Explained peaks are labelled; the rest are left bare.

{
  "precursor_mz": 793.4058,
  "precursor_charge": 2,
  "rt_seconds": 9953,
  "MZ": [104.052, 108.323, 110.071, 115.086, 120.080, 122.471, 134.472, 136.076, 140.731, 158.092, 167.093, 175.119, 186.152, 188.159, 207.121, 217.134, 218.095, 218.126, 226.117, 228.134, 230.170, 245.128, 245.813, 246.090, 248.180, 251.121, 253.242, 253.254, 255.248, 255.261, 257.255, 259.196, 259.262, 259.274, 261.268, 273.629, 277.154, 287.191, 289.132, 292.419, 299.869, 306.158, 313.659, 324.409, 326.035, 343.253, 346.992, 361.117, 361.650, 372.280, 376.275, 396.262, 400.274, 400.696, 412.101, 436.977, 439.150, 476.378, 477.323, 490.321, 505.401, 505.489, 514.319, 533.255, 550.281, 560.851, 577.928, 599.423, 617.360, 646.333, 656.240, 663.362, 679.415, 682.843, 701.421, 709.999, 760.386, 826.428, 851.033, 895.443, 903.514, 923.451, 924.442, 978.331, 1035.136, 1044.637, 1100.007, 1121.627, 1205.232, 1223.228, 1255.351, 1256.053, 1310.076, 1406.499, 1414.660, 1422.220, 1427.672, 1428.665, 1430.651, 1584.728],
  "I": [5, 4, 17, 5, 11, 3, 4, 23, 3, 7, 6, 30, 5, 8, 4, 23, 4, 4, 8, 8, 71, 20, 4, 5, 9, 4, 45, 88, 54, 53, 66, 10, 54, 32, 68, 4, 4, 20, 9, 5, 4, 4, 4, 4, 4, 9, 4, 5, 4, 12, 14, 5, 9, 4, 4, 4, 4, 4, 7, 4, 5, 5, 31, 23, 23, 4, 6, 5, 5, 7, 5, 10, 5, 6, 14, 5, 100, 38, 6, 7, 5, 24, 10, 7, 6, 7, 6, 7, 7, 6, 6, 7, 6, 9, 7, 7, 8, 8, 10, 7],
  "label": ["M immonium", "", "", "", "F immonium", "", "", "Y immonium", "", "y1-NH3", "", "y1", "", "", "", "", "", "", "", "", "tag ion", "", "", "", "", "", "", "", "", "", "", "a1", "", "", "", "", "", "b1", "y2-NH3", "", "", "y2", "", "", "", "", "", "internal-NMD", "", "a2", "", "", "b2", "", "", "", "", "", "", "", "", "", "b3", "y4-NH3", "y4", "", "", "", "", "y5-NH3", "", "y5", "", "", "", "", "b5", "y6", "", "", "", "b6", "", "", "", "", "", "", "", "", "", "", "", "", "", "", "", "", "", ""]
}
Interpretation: [+229.1629]-GLNMDYLPFMR (prob. 0.99)
Mods: a TMT 6/10/11-plex tag on the N-terminus | Molecular formula: C69[13C]4H113N16[15N]O18S2 | Mass error: -1.6 ppm | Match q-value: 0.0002 | Observed mass: 1584.797 Da | Order not fixed by the main ion series: M4-D5, P8-F9

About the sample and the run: The biological source of the sample is Mytilus galloprovincialis. Recorded for this sample: material: oocytes; multiplexed conditions: seawater control, DMSO 1.5 M, ethylene glycol 1.5 M, each cryoprotectant with flash freezing or monitored slow freezing; fraction: 7. The sample was digested using trypsin. The instrument in this experiment was LTQ Orbitrap Elite.